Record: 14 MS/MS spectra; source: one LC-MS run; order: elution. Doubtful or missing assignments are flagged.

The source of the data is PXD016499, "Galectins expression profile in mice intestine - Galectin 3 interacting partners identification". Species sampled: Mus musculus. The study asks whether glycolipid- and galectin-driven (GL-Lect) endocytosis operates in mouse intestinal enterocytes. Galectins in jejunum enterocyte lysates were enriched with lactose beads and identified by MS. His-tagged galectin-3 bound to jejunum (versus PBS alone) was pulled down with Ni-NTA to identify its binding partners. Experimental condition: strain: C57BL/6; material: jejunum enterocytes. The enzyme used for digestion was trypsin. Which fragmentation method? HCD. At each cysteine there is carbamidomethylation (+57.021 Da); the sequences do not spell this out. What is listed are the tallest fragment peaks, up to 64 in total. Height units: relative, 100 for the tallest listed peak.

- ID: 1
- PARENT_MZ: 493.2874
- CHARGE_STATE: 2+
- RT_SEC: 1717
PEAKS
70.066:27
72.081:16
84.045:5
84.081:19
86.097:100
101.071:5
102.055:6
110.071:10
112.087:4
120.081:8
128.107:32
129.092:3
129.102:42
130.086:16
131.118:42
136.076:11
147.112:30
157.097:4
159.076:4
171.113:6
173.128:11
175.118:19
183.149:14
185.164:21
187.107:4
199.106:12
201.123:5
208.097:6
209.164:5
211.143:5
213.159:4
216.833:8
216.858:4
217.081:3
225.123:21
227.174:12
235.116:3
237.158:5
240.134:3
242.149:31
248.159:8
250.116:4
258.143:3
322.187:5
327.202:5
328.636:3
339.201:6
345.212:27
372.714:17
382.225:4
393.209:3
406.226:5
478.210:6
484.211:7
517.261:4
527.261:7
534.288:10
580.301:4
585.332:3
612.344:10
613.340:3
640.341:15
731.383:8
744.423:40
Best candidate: LQPIQTSAK
Confidence: confident, 99%
Monoisotopic mass: 984.5604 Da | Cleavages seen: 5 of 8 | Neutral mass: 984.560 Da
Explained peaks:
147.112 → y1
406.226 → y4
534.288 → y5
744.423 → y7
372.714 → y7^2
242.149 → b2
339.201 → b3
129.102 → y1-H2O
130.086 → y1-NH3
201.123 → y2-NH3
517.261 → y5-NH3
225.123 → b2-NH3
70.066 → imm(P)
84.045 → imm(Q-NH3)
84.081 → imm(K-NH3)
86.097 → imm(L/I)
101.071 → imm(Q)

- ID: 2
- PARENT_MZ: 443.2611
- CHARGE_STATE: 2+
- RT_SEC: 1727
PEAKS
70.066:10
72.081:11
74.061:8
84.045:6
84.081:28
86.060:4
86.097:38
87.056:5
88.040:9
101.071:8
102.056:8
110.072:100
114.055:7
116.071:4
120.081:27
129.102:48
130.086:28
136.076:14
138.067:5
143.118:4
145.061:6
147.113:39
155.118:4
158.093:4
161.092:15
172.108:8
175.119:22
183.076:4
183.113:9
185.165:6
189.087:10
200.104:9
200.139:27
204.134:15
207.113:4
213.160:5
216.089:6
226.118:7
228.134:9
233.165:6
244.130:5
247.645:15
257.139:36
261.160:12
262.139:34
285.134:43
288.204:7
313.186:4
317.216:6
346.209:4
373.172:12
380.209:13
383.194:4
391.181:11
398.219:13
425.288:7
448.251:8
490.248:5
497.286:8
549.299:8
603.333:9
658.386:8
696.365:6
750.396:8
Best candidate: NLALQAQK
Confidence: tentative, 40%
Neutral mass: 884.508 Da
Explained peaks:
147.113 → y1
346.209 → y3
658.386 → y6
228.134 → b2
129.102 → y1-H2O
130.086 → y1-NH3
87.056 → a1
200.139 → a2
84.045 → imm(Q-NH3)
84.081 → imm(K-NH3)
86.097 → imm(L/I)
101.071 → imm(Q)
Likely also present: HFLVEDK/2 at m/z 444.23, with y2 262.139, b2 285.134, y3 391.181, b3 398.219, y4 490.248, b4 497.286, y5 603.333

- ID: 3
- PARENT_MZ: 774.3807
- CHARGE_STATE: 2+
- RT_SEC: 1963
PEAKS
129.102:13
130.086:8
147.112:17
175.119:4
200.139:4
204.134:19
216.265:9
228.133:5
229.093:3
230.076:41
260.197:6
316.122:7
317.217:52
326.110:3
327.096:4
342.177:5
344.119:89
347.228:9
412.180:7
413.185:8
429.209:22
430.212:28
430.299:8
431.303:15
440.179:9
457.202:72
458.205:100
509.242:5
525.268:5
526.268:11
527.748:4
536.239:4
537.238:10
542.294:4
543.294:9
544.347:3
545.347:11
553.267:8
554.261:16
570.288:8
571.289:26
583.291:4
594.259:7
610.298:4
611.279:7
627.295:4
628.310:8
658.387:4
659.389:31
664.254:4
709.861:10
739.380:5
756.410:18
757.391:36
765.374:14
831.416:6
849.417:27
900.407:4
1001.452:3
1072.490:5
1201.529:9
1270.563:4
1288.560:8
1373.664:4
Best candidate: ELRDEEQTAESIK
Confidence: fairly confident, 90%
Monoisotopic mass: 1546.7475 Da | Cleavages seen: 7 of 12 | Neutral mass: 1546.747 Da
Explained peaks:
147.112 → y1
260.197 → y2
347.228 → y3
709.861 → y12^2
900.407 → b7
1001.452 → b8
1072.490 → b9
1201.529 → b10
1288.560 → b11
129.102 → y1-H2O
130.086 → y1-NH3
509.242 → y9-NH3^2
527.748 → b9-H2O^2
1270.563 → b11-H2O
765.374 → precursor-H2O^2

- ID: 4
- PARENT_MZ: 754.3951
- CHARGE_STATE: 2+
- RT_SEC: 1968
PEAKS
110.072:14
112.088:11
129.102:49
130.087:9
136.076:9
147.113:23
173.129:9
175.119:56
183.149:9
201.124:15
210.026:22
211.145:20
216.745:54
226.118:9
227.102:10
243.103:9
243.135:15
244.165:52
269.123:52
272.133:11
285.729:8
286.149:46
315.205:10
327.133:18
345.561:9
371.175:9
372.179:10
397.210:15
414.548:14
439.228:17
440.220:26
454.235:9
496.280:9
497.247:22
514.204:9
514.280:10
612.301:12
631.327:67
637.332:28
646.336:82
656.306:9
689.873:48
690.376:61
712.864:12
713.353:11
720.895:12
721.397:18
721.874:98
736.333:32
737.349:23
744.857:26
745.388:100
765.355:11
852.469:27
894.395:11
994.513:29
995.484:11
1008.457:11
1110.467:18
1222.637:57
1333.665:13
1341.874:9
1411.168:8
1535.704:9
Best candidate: ERPLCPLQPQNR
Confidence: confident, 99%
Monoisotopic mass: 1506.7725 Da | Cleavages seen: 5 of 11 | Neutral mass: 1506.776 Da
Explained peaks:
175.119 → y1
852.469 → y7
1222.637 → y10
689.873 → y11^2
286.149 → b2
994.513 → b8
1333.665 → b11
272.133 → y2-NH3
497.247 → y4-NH3
269.123 → b2-NH3
745.388 → precursor-H2O^2
371.175 → internal PLC
112.088 → imm(R-NH3)
690.376 → y11^2 M+1

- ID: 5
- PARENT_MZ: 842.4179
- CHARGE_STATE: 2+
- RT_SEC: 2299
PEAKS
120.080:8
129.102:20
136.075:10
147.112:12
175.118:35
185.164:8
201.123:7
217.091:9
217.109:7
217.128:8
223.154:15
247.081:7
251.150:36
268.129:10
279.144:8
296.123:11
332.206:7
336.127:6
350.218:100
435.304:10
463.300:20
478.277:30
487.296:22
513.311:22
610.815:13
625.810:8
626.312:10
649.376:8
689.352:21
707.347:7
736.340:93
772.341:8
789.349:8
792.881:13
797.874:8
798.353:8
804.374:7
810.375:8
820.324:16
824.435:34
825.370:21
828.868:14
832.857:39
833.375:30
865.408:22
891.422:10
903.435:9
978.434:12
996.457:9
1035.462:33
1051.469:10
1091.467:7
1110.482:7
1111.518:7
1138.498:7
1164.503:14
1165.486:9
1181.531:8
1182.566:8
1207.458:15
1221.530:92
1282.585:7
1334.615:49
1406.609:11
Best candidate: VIHLGEGSSDSDQAIR
Confidence: confident, 99%
Monoisotopic mass: 1682.8224 Da | Cleavages seen: 12 of 15 | Neutral mass: 1682.821 Da
Explained peaks:
175.118 → y1
487.296 → y4
689.352 → y6
804.374 → y7
891.422 → y8
978.434 → y9
1035.462 → y10
1164.503 → y11
1221.530 → y12
1334.615 → y13
736.340 → y14^2
792.881 → y15^2
350.218 → b3
463.300 → b4
332.206 → b3-H2O
185.164 → a2
435.304 → a4
223.154 → internal IH-CO
251.150 → internal IH

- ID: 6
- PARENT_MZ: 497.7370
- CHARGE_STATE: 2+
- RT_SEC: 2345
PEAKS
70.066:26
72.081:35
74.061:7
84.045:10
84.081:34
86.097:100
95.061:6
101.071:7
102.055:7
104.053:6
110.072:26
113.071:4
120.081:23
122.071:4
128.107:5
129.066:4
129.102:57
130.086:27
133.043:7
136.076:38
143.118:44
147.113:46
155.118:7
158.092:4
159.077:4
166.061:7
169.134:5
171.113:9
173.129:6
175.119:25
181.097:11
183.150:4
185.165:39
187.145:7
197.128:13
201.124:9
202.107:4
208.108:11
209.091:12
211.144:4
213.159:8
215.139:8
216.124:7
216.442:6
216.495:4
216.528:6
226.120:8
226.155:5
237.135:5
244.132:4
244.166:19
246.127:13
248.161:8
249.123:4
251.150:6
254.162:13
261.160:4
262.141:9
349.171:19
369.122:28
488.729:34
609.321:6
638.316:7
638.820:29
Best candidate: QPCIFSDK
Confidence: confident, 98%
Monoisotopic mass: 993.4590 Da | Cleavages seen: 5 of 7 | Neutral mass: 993.459 Da
Explained peaks:
147.113 → y1
262.141 → y2
349.171 → y3
609.321 → y5
226.120 → b2
129.102 → y1-H2O
130.086 → y1-NH3
244.132 → y2-H2O
208.108 → b2-H2O
209.091 → b2-NH3
369.122 → b3-NH3
101.071 → a1
488.729 → precursor-H2O^2
70.066 → imm(P)
84.045 → imm(Q-NH3)
84.081 → imm(K-NH3)
86.097 → imm(L/I)
120.081 → imm(F)
133.043 → imm(C(cam))

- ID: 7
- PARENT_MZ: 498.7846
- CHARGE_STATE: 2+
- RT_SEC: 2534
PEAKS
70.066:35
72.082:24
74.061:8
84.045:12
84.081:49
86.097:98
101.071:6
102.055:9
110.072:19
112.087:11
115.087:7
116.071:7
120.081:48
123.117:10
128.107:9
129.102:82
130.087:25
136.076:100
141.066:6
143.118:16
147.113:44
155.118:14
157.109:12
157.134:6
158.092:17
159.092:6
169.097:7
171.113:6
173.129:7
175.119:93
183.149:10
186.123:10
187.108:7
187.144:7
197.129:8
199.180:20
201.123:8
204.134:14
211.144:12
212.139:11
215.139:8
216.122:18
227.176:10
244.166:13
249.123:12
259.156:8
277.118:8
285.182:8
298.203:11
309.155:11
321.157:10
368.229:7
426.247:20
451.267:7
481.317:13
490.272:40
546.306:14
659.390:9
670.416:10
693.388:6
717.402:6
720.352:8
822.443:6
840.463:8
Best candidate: RFIELYR
Confidence: confident, 99%
Monoisotopic mass: 995.5553 Da | Cleavages seen: 5 of 6 | Neutral mass: 995.555 Da
Explained peaks:
175.119 → y1
451.267 → y3
693.388 → y5
840.463 → y6
546.306 → b4
659.390 → b5
822.443 → b6
157.109 → y1-H2O
158.092 → y1-NH3
321.157 → y2-NH3
490.272 → precursor-NH3^2
84.045 → imm(E-H2O)
86.097 → imm(L/I)
102.055 → imm(E)
112.087 → imm(R-NH3)
120.081 → imm(F)
136.076 → imm(Y)

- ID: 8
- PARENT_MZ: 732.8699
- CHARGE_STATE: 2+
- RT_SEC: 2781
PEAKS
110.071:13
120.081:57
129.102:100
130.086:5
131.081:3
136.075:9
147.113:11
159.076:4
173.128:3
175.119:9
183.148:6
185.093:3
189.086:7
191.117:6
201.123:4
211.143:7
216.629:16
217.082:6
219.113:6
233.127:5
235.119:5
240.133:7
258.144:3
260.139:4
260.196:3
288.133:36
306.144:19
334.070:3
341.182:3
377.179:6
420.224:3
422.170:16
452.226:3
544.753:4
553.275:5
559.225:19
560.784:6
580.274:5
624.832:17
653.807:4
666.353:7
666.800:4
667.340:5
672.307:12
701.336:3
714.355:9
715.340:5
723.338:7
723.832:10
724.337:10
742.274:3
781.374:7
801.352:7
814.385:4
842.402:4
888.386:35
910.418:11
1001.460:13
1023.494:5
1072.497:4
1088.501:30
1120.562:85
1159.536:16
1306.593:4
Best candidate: SEKPLEDLTGGYR
Confidence: confident, 99%
Monoisotopic mass: 1463.7256 Da | Cleavages seen: 9 of 12 | Neutral mass: 1463.725 Da
Explained peaks:
175.119 → y1
452.226 → y4
553.275 → y5
666.353 → y6
781.374 → y7
910.418 → y8
1023.494 → y9
1120.562 → y10
560.784 → y10^2
624.832 → y11^2
217.082 → b2
667.340 → b6-NH3
189.086 → a2
136.075 → imm(Y)

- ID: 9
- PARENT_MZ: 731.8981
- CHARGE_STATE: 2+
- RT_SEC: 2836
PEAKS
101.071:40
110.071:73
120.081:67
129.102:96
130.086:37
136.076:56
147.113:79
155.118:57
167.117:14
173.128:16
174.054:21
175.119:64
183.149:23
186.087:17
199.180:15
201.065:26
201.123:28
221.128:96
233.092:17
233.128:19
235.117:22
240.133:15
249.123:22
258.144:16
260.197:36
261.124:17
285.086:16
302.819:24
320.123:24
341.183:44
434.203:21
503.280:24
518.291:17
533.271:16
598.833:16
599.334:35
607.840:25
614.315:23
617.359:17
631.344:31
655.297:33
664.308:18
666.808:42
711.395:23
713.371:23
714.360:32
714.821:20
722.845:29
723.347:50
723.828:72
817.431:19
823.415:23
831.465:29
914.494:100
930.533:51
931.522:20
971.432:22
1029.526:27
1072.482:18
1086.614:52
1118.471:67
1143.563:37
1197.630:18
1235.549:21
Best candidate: TFQGVVDVVNKEK
Confidence: confident, 99%
Monoisotopic mass: 1461.7827 Da | Cleavages seen: 7 of 12 | Neutral mass: 1461.782 Da
Explained peaks:
147.113 → y1
518.291 → y4
617.359 → y5
1086.614 → y10
607.840 → y11^2
249.123 → b2
434.203 → b4
533.271 → b5
129.102 → y1-H2O
130.086 → y1-NH3
258.144 → y2-H2O
598.833 → y11-H2O^2
221.128 → a2
101.071 → imm(Q)
120.081 → imm(F)

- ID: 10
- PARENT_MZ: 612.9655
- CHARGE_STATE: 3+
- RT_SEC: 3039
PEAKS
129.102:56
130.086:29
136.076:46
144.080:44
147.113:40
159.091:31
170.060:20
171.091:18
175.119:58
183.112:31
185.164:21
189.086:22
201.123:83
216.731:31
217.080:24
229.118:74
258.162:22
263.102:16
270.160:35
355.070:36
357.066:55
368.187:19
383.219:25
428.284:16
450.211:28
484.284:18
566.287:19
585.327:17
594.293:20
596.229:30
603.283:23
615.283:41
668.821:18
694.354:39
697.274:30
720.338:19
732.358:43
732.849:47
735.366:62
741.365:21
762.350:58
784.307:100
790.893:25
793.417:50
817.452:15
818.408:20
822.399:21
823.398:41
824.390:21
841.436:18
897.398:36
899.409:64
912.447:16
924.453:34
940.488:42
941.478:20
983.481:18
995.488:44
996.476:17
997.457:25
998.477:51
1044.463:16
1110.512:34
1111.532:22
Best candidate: SEVLHQVFISTCDSSK
Confidence: confident, 99%
Monoisotopic mass: 1835.8724 Da | Cleavages seen: 9 of 15 | Neutral mass: 1835.875 Da
Explained peaks:
147.113 → y1
596.229 → y5
697.274 → y6
784.307 → y7
897.398 → y8
1044.463 → y9
217.080 → b2
566.287 → b5
694.354 → b6
793.417 → b7
940.488 → b8
129.102 → y1-H2O
130.086 → y1-NH3
189.086 → a2

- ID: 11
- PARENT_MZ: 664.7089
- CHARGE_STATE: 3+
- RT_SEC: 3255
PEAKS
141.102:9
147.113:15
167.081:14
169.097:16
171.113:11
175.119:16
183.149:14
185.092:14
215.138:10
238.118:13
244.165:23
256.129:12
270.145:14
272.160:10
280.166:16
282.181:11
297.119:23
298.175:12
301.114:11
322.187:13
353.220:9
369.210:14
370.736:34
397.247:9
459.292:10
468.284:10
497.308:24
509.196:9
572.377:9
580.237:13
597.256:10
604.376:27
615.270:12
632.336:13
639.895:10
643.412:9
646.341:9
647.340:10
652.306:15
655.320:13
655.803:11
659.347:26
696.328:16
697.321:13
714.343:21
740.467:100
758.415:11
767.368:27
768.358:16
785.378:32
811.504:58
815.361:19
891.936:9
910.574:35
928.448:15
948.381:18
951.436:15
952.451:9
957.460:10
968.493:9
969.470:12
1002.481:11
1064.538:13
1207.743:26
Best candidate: QGQETAVAPSLVAPALSKPK
Confidence: confident, 99%
Monoisotopic mass: 1991.1051 Da | Cleavages seen: 12 of 19 | Neutral mass: 1991.105 Da
Explained peaks:
147.113 → y1
244.165 → y2
459.292 → y4
572.377 → y5
643.412 → y6
740.467 → y7
370.736 → y7^2
811.504 → y8
910.574 → y9
1207.743 → y12
604.376 → y12^2
639.895 → y13^2
615.270 → b6
714.343 → b7
785.378 → b8
969.470 → b10
397.247 → y8-H2O^2
297.119 → b3-NH3
597.256 → b6-H2O
696.328 → b7-H2O
697.321 → b7-NH3
767.368 → b8-H2O
768.358 → b8-NH3
1064.538 → b11-H2O
141.102 → internal AP-CO
167.081 → internal PS-H2O
169.097 → internal AP
171.113 → internal AV
185.092 → internal PS
238.118 → internal APS-H2O
256.129 → internal APS
272.160 → internal TAV
280.166 → internal PSL-H2O
282.181 → internal PAL
298.175 → internal PSL
353.220 → internal APAL
369.210 → internal APSL
468.284 → internal PSLVA
497.308 → internal PALSK

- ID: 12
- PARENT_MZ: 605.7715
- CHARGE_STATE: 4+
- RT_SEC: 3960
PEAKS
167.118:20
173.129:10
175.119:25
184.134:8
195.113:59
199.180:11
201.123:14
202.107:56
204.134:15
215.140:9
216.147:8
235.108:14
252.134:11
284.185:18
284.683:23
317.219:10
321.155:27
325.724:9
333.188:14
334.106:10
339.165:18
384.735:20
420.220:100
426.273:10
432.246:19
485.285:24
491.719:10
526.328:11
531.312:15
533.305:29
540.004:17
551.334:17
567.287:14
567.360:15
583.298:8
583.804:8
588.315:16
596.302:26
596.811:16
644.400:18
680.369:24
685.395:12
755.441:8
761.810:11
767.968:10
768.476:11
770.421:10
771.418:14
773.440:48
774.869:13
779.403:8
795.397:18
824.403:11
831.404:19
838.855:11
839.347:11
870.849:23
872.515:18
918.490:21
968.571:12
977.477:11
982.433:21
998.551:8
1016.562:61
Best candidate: AM[+15.9949]DFYDPARHEEFDFISGTR
Confidence: fairly confident, 90%
Monoisotopic mass: 2419.0539 Da | Cleavages seen: 8 of 19 | Neutral mass: 2419.057 Da
Explained peaks:
175.119 → y1
333.188 → y3
420.220 → y4
533.305 → y5
680.369 → y6
795.397 → y7
831.404 → y14^2
334.106 → b3
870.849 → b14^2

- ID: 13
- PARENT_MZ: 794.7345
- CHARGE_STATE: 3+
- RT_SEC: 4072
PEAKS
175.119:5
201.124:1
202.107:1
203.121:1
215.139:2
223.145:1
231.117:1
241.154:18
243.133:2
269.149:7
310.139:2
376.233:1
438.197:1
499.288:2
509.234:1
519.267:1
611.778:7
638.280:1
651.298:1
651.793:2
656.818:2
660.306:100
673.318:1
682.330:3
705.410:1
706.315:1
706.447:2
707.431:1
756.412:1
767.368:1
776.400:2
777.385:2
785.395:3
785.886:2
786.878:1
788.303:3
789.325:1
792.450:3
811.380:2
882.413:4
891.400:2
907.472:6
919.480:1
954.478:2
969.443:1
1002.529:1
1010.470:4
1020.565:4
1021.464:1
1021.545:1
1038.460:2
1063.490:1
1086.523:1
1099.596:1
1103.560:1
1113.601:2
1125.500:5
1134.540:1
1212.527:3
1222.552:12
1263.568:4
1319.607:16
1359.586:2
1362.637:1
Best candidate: LEGIDKYEDAEVLDSTSTGIVK
Confidence: fairly confident, 90%
Monoisotopic mass: 2381.1850 Da | Cleavages seen: 8 of 21 | Neutral mass: 2381.182 Da
Explained peaks:
705.410 → y7
792.450 → y8
907.472 → y9
1020.565 → y10
243.133 → b2
1063.490 → b9
1134.540 → b10
1263.568 → b11
1362.637 → b12
673.318 → b12-NH3^2
786.878 → b14-H2O^2
215.139 → a2
Likely also present: VMFSSFGQIEECR/2 at m/z 795.36, with y1 175.119, b2 231.117, y5 706.315, y7 891.400, y8 1038.460, y9 1125.500, y10 1212.527

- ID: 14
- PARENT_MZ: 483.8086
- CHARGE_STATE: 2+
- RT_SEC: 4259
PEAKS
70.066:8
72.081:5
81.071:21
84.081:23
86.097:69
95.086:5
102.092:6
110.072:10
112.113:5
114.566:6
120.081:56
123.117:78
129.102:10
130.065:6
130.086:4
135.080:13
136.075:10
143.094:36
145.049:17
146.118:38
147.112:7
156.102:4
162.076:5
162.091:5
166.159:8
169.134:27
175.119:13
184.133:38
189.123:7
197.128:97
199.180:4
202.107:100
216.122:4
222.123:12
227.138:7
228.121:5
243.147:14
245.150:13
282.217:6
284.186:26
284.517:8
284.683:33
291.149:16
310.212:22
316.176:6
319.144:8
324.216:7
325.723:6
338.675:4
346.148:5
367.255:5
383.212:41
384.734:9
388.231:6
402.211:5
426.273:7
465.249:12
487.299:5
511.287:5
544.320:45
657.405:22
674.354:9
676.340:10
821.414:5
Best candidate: LVPLVNGVR
Confidence: fairly confident, 90%
Monoisotopic mass: 965.6022 Da | Cleavages seen: 3 of 8 | Neutral mass: 965.603 Da
Explained peaks:
175.119 → y1
544.320 → y5
657.405 → y6
310.212 → b3
282.217 → a3
70.066 → imm(P)
72.081 → imm(V)
86.097 → imm(L/I)